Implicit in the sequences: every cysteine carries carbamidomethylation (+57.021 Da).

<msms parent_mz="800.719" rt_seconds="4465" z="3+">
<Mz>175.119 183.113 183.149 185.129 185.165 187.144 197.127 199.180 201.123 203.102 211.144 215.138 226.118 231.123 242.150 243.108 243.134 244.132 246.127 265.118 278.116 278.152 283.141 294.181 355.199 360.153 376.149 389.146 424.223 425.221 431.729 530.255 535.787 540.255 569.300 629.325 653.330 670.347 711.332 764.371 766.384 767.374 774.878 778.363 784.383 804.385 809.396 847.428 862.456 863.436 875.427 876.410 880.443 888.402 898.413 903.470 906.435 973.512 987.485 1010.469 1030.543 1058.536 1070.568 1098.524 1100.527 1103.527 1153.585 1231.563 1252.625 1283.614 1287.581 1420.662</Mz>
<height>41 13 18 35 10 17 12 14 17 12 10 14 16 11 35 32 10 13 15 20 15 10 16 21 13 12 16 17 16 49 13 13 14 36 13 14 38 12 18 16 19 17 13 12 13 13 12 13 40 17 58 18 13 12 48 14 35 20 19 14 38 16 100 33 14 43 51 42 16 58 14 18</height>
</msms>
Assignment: ALQNYFDKHGQSLNMLDMFK, 99%
Formula: C107H162N28O31S2 | Monoisotopic mass: 2399.1402 Da | Share of listed intensity explained: 26% | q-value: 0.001 | Source protein: Glucose-6-phosphate isomerase (DPMN_173383, A0A9D4E2K9) | Protein's organism: Dreissena polymorpha | Measured neutral mass: 2399.135 Da
Labelled peaks: 294.181 (y2); 425.221 (y3); 540.255 (y4); 653.330 (y5); 784.383 (y6); 898.413 (y7); 1098.524 (y9); 1283.614 (y11); 1420.662 (y12); 774.878 (y13++); 987.485 (y16++); 185.129 (b2); 766.384 (y13-NH3++); 1100.527 (b9-NH3)

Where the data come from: The sample comes from Dreissena polymorpha. Cleaved with trypsin. Instrument: Q Exactive HF.